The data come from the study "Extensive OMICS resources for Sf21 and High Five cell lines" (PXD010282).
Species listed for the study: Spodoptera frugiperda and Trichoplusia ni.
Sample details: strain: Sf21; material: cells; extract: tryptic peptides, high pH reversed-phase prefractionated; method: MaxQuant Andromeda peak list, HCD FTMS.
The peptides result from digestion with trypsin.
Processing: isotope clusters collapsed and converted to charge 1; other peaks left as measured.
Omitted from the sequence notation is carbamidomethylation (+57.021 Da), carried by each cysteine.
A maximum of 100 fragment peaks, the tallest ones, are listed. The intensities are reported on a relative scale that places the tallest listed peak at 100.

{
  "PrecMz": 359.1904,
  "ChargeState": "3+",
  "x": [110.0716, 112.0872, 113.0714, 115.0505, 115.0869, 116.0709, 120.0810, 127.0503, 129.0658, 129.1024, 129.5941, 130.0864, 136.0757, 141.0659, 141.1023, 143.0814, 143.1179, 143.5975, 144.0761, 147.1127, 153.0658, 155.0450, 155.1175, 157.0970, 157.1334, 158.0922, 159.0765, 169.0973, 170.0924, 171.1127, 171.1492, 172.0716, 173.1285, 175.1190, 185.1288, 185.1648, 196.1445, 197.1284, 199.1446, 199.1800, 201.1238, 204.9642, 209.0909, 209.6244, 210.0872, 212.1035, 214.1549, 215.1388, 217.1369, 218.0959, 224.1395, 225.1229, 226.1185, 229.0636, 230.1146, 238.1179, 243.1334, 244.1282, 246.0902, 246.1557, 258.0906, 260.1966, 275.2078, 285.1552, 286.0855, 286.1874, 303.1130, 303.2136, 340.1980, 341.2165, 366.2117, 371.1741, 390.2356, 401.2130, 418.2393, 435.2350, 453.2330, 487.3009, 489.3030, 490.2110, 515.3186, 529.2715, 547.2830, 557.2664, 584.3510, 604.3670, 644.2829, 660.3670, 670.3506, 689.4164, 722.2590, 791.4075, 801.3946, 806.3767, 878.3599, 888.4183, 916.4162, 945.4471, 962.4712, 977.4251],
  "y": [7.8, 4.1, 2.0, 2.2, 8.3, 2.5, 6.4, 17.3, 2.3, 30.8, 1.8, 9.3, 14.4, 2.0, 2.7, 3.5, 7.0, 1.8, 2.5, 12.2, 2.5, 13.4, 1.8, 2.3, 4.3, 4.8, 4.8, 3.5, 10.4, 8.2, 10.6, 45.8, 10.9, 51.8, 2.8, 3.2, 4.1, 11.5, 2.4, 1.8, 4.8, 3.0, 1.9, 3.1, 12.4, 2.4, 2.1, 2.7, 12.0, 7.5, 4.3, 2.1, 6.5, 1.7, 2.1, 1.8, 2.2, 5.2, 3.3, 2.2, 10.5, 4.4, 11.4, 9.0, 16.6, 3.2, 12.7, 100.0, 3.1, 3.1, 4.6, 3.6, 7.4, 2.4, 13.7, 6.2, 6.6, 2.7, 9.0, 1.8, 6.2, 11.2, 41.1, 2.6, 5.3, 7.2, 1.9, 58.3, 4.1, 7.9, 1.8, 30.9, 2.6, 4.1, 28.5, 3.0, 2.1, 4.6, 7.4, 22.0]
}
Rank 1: LGNMLEDKR (confidence 99%)
Modified residues: none
Molecular formula: C44H78N14O15S
Calculated monoisotopic mass: 1074.5492 Da
Error: +0.2 ppm
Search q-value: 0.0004
Observed mass: 1074.549 Da
Order not shown by the fragments: none
Peak labels: 112.09 -> imm. R-NH3 | 143.12 -> a2 | 143.60 -> y2-NH3(2+) | 144.08 -> GN-CO internal | 158.09 -> y1-NH3 | 171.11 -> b2 | 172.07 -> GN internal | 175.12 -> y1 | 209.62 -> y3(2+) | 215.14 -> LE-CO internal | 218.10 -> NM-CO internal | 225.12 -> LE-H2O internal | 243.13 -> LE internal | 244.13 -> DK internal | 246.09 -> NM internal | 285.16 -> b3 | 286.19 -> y2-NH3 | 303.11 -> GNM internal | 303.21 -> y2 | 401.21 -> y3-NH3 | 418.24 -> y3 | 453.23 -> y7(2+) | 529.27 -> y4-H2O | 547.28 -> y4 | 660.37 -> y5 | 791.41 -> y6 | 888.42 -> y7-NH3 | 945.45 -> y8-NH3 | 962.47 -> y8